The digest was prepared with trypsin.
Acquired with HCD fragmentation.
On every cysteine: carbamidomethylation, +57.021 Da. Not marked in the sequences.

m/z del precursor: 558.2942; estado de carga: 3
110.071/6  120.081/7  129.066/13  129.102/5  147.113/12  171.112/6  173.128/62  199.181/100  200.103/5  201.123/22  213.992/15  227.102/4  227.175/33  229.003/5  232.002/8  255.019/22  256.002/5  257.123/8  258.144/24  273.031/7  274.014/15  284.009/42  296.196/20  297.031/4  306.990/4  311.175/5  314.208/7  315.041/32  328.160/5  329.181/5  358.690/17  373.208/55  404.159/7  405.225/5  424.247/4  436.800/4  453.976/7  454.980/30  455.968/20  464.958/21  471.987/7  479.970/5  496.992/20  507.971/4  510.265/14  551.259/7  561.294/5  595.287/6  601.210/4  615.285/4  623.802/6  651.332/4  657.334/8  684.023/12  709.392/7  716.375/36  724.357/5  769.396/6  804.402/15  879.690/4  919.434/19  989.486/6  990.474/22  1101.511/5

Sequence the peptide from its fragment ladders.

The precursor appears at m/z 558.2942 with charge 3+; its neutral mass is 1671.861 Da.

Take water plus a proton (19.018) as the start and read the y series from the C-terminus:
y1 147.113: +128.095 = K
y3 373.208: +226.095 = possibly E + P
y4 510.265: +137.057 = H
y5 657.334: +147.069 = F
y6 804.402: +147.068 = F
y7 919.434: +115.032 = perhaps D
y8 990.474: +71.040 = A
Gap from the last y ion to MH+: 682.39 = a stretch that the mass alone does not identify

The b ladder begins at 1.007 (a proton) and is read from the N-terminus:
b2 227.175: +226.168 = perhaps L/I + L/I
b3 314.208: +87.033 = S

From b 314.208, y 990.474 and the neutral mass: 369.19 = a stretch that the mass alone does not identify

So far the sequence reads <226.168>S<369.19>A<115.032>FFH<226.095>K, with masses in place of the unread parts.

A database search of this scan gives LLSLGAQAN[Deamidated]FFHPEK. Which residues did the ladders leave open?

LL accounts for the 226.168 gap (calc. 226.168).
LGAQ accounts for the 369.19 gap (calc. 369.201).
N[Deamidated] accounts for the 115.032 gap (calc. 115.027).
PE accounts for the 226.095 gap (calc. 226.095).
The whole peptide comes to 1671.862 Da, against 1671.861 measured.

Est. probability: 0.99
Fragment matches:
- a2, 199.181
- int LS-28, 173.128
- y3, 373.208
- b2, 227.175
- y2-18, 258.144
- int LS, 201.123
- y8, 990.474
- b3-18, 296.196
- y7, 919.434
- y6, 804.402
- y4, 510.265
- int GA, 129.066
- y1, 147.113
- int GAQ, 257.123
- y5, 657.334
- y9-17(2+), 551.259
- b3, 314.208
- F immonium, 120.081
- H immonium, 110.071
- y11(2+), 623.802
- int LG, 171.112
- y10(2+), 595.287
- int SLGA, 329.181
- y1-18, 129.102
- int AQ, 200.103
- y9-17, 1101.511
- int GAQA, 328.160
- int PE, 227.102
- y11-17(2+), 615.285